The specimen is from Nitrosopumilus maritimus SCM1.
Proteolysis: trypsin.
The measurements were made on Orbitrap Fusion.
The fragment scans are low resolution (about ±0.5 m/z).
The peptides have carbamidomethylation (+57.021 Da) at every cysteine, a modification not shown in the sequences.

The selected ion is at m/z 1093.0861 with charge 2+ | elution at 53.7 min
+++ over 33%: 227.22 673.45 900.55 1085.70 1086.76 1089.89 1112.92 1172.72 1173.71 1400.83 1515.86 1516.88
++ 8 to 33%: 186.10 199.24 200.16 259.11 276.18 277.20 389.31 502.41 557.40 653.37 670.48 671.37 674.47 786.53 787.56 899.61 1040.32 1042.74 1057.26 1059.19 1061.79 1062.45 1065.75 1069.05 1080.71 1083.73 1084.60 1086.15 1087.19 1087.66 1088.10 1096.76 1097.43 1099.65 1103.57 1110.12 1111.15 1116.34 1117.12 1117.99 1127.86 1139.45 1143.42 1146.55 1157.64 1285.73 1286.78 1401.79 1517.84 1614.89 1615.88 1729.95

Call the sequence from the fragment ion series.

For the precursor at m/z 1093.0861 in charge state 2+, the neutral mass is 2184.158 Da.

Reading the y ions from the C-terminus, with water plus a proton (19.018) as the start:
y2 276.18: +257.16 = tentatively A + W, or C(+57.02) + P, or E + K/Q, or R + T, order unknown
y3 389.31: +113.13 = L/I
y4 502.41: +113.10 = L/I
y6 673.45: +171.04 = tentatively G + N, order unknown
y7 786.53: +113.08 = L/I
y8 899.61: +113.08 = L/I
y ion 1085.70: +186.09 = tentatively W, or A + D, or E + G, or S + V, order unknown
y ion 1172.72: +87.02 = S
y ion 1285.73: +113.01 = L/I
y ion 1400.83: +115.10 = D
y ion 1515.86: +115.03 = D
y ion 1614.89: +99.03 = V
What remains between the final y ion and the whole peptide (MH+)? 570.27 = a gap of unknown composition

Series: b; read from: N-terminus; start: a proton (1.007):
b2 227.22: +226.21 = tentatively E + P, or L/I + L/I, order unknown
b ion 670.48: +443.26 = a gap of unknown composition
b ion 900.55: +230.07 = tentatively D + D, or E + T, or M + V, order unknown
b ion 1157.64: +257.09 = tentatively A + W, or C(+57.02) + P, or E + K/Q, or R + T, order unknown

The complement of y 1614.89 lies 344.06 from b 227.22: a gap of unknown composition
The complement of y 1085.70 lies 57.17 from b 1157.64: G
The complement of y 899.61 lies 128.92 from b 1157.64: E

Sequence with mass gaps: (226.21 Da)(344.06 Da)VDDLSGELL(171.04 Da)LL(257.16 Da). L is written for L/I.

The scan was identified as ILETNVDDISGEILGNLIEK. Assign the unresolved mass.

- IL: calculated 226.168, observed 226.21
- ETN: calculated 344.133, observed 344.06
- GN: calculated 171.064, observed 171.04
- EK: calculated 257.138, observed 257.16
Peptide mass: 2184.153 Da (calculated).

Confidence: 99%
Matched peaks: 199.24 a2 | 227.22 b2 | 259.11 y2-NH3 | 276.18 y2 | 389.31 y3 | 502.41 y4 | 653.37 b6-NH3 | 670.48 b6 | 673.45 y6 | 674.47 y6 13C | 786.53 y7 | 899.61 y8 | 900.55 b8 | 1085.70 y10 | 1157.64 b11 | 1172.72 y11 | 1173.71 y11 13C | 1285.73 y12 | 1286.78 y12 13C | 1400.83 y13 | 1401.79 y13 13C | 1515.86 y14 | 1516.88 y14 13C | 1614.89 y15 | 1615.88 y15 13C